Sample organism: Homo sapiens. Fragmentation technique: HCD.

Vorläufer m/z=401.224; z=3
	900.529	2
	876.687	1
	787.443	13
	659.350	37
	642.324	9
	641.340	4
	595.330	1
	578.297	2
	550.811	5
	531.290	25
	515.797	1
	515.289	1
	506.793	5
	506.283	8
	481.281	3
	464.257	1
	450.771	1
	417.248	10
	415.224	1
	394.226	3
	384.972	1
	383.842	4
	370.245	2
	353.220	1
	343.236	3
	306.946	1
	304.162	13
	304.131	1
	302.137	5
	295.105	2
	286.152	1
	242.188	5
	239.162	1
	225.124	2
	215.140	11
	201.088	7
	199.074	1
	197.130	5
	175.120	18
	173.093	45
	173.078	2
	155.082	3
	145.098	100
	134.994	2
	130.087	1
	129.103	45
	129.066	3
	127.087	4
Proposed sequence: TAEIKQNLER
Estimated confidence: 99%
Other candidates: -
Calculated mass: 1200.6463 Da
Bonds covered: 9 of 9
Residues whose order the peaks leave open: none
Matched peaks: 145.098 is a2; 155.082 is b2-H2O; 173.093 is b2; 175.120 is y1; 201.088 is int. AE; 242.188 is int. IK; 286.152 is y2-H2O; 302.137 is b3; 304.162 is y2; 370.245 is int. IKQ; 394.226 is y6++; 415.224 is b4; 417.248 is y3; 450.771 is y7++; 506.283 is y8-H2O++; 515.289 is y8++; 531.290 is y4; 550.811 is y9++; 641.340 is y5-H2O; 642.324 is y5-NH3; 659.350 is y5; 787.443 is y6; 900.529 is y7